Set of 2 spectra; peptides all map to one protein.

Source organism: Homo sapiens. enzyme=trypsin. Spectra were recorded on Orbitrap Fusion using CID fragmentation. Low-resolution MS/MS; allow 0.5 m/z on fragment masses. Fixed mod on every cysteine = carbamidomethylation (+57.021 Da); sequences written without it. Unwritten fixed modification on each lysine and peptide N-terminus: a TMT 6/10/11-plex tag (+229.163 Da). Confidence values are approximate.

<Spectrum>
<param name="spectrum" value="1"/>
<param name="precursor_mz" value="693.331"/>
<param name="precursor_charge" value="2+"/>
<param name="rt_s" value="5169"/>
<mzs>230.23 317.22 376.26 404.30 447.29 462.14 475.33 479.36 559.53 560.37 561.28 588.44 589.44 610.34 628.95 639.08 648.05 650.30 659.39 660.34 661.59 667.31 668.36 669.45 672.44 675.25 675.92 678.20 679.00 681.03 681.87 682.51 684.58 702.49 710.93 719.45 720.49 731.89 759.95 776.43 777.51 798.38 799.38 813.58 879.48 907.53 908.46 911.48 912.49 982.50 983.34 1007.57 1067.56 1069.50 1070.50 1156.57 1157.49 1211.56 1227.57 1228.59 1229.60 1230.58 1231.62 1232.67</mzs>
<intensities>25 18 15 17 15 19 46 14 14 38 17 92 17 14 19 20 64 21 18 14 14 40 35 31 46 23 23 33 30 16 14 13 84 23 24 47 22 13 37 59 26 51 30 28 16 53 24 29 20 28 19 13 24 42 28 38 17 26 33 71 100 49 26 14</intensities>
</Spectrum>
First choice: SSALMGMCGSR
ID confidence: 0.99
Next best: none in contention
Peak annotations: {"479.36": "y4", "610.34": "y5", "667.31": "y6", "798.38": "y7", "911.48": "y8", "982.50": "y9", "1069.50": "y10", "317.22": "b1", "404.30": "b2", "475.33": "b3", "588.44": "b4", "719.45": "b5", "776.43": "b6", "907.53": "b7", "1067.56": "b8", "1211.56": "b10", "650.30": "y6-NH3", "376.26": "a2", "447.29": "a3", "560.37": "a4", "879.48": "a7", "684.58": "precursor-H2O(2+)", "589.44": "b4 isotope", "720.49": "b5 isotope", "777.51": "b6 isotope", "799.38": "y7 isotope", "908.46": "b7 isotope", "912.49": "y8 isotope", "983.34": "y9 isotope", "1070.50": "y10 isotope"}

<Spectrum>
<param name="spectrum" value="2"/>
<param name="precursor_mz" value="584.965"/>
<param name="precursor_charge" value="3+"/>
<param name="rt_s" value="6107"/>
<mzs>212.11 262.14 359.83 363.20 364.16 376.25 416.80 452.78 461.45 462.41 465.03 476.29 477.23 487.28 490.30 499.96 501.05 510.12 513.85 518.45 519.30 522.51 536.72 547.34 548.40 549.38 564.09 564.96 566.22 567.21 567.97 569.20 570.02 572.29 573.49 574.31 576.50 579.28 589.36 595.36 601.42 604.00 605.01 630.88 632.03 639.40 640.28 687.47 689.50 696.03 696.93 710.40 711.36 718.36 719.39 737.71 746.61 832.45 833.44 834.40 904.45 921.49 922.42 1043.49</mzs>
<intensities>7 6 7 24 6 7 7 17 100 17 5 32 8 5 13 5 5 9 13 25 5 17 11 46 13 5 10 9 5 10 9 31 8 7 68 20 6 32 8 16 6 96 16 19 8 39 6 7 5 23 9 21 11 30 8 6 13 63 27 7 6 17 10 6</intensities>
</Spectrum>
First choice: MEVENPNYALTSR
ID confidence: 0.99
Next best: none in contention
Peak annotations: {"262.14": "y2", "363.20": "y3", "476.29": "y4", "547.34": "y5", "710.40": "y6", "921.49": "y8", "461.45": "y8(2+)", "518.45": "y9(2+)", "490.30": "b2", "589.36": "b3", "718.36": "b4", "832.45": "b5", "1043.49": "b7", "522.51": "b7(2+)", "604.00": "b8(2+)", "639.40": "b9(2+)", "696.03": "b10(2+)", "746.61": "b11(2+)", "904.45": "y8-NH3", "579.28": "precursor-H2O(3+)", "364.16": "y3 isotope", "477.23": "y4 isotope", "548.40": "y5 isotope", "711.36": "y6 isotope", "719.39": "b4 isotope", "833.44": "b5 isotope", "922.42": "y8 isotope"}

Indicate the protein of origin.
Protein ITPRID2 (ITPRID2, P28290).

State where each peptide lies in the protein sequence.
MEVENPNYALTSR (227-239), SSALMGMCGSR (1044-1054).

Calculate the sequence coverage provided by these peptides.
Coverage by residue: 24 of 1259 (2%).